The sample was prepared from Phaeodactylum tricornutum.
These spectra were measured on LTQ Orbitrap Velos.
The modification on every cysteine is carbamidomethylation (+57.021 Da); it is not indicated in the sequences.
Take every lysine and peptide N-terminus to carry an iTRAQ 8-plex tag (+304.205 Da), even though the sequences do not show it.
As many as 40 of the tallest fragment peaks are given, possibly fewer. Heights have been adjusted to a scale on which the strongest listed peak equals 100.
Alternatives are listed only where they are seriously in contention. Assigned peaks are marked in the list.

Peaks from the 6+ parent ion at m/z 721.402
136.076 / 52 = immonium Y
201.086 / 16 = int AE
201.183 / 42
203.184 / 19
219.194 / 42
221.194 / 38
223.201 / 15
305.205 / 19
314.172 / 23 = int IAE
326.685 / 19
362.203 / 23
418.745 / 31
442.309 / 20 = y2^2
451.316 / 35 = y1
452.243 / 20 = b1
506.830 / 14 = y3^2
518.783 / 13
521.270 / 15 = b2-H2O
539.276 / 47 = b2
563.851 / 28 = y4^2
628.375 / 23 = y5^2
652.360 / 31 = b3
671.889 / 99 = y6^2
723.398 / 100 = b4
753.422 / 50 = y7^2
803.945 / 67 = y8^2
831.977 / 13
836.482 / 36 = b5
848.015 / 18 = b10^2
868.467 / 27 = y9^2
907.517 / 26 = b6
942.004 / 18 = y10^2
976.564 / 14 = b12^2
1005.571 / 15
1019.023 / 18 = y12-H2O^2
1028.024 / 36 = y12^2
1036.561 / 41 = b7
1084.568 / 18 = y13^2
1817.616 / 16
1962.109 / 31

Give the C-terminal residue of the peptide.
Lysine, written K.

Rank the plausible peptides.
M(ox)SLAIAEILKQEGFIGDFETYSENEKK, probability 99%